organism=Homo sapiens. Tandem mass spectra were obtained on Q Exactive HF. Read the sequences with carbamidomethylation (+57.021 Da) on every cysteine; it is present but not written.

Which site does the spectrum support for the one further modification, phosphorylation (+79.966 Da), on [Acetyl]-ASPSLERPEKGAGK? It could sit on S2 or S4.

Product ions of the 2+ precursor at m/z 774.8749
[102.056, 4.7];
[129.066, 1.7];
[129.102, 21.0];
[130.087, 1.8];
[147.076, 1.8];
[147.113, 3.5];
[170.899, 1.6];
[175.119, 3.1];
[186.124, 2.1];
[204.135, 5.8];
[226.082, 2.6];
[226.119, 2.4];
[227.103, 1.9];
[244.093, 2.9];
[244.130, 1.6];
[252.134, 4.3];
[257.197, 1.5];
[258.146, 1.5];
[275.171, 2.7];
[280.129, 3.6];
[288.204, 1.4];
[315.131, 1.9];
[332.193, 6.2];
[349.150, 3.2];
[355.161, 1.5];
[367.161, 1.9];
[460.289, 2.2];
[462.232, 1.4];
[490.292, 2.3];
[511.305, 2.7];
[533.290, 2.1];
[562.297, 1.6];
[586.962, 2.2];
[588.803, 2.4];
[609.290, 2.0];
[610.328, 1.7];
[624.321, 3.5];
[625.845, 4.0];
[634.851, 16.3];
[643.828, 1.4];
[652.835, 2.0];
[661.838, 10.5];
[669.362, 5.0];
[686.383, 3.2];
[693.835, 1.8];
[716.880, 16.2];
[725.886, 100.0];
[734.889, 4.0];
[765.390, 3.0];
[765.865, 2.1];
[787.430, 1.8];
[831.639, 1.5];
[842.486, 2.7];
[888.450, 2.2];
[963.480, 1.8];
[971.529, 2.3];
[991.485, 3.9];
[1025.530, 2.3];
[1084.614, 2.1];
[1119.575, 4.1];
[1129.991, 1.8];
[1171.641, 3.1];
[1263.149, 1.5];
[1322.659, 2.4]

Compatible with y12++ at 634.851 and y11 at 1171.641: S2. Not compatible: S4. S2 carries the modification: [Acetyl]-AS[Phospho]PSLERPEKGAGK.

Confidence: 0.98
Assignments:
147.113 y1
204.135 y2
275.171 y3
332.193 y4
460.289 y5
686.383 y7
842.486 y8
971.529 y9
1084.614 y10
1171.641 y11
634.851 y12++
609.290 b10++
129.102 y1-H2O
130.087 y1-NH3
186.124 y2-H2O
258.146 y3-NH3
669.362 y7-NH3
625.845 y12-H2O++
280.129 b3-H3PO4
367.161 b4-H3PO4
765.390 b7-H3PO4
991.485 b9-H3PO4
1119.575 b10-H3PO4
588.803 b11-H3PO4++
624.321 b12-H3PO4++
652.835 b13-H3PO4++
725.886 prec-H3PO4++
765.865 prec-H2O++
129.066 int(GA)
227.103 int(PE)
511.305 int(RPEK)
102.056 immonium E